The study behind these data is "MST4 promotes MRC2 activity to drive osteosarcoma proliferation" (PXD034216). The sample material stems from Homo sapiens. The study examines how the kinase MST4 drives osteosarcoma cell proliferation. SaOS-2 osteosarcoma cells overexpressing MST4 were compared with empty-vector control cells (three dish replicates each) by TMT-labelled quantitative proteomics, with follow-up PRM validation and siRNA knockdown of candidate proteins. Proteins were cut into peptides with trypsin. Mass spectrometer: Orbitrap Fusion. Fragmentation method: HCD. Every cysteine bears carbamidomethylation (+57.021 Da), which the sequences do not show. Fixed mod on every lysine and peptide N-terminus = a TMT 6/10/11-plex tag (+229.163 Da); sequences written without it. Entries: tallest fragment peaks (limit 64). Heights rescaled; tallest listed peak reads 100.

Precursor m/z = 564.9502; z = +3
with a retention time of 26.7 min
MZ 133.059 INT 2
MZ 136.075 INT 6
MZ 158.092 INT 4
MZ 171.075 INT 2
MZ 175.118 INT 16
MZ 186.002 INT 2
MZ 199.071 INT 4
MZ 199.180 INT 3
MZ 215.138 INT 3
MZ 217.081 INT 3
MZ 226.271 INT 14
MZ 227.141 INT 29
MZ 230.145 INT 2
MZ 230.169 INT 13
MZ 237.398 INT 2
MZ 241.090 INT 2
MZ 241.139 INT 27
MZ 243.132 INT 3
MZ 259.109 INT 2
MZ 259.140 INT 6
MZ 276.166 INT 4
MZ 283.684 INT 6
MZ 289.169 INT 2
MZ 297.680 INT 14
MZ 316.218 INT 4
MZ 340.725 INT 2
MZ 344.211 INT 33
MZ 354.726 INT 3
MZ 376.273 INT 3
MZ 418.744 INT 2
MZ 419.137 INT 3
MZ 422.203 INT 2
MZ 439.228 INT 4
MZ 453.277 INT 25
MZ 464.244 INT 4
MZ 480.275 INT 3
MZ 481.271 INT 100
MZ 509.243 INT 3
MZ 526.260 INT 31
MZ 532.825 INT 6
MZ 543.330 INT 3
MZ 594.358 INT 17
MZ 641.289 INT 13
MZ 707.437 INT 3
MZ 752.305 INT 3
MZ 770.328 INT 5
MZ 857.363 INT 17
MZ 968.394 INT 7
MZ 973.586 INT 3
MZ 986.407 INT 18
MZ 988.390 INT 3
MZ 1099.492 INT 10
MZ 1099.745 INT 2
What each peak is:
immonium Y 136.075
y1-NH3+ 158.092
y1+ 175.118
ES-H2O internal 199.071
LE-CO internal 215.138
ES internal 217.081
whole tag 230.169
b2++ 241.139
LE internal 243.132
y2-NH3+ 259.140
y2+ 276.166
b3-NH3++ 289.169
b3++ 297.680
a1+ 316.218
b1+ 344.211
b5++ 418.744
SEDS internal 419.137
y3-NH3+ 422.203
y3+ 439.228
a2+ 453.277
b2-NH3+ 464.244
b2+ 481.271
y4+ 526.260
b3+ 594.358
y5+ 641.289
b4+ 707.437
y6+ 770.328
y7+ 857.363
y8-H2O+ 968.394
y8+ 986.407
y9+ 1099.492
ID: NHLLESEDSYTR
Confidence: firm, 99%
Other candidates: -
Theoretical neutral mass: 1691.8318 Da
Error: -1.8 ppm
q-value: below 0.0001
Protein match: Thyroid receptor-interacting protein 11 (TRIP11, Q15643)
Protein positions: 1586-1597
Organism: Homo sapiens
Observed mass: 1691.829 Da
Stretches of unproven order: none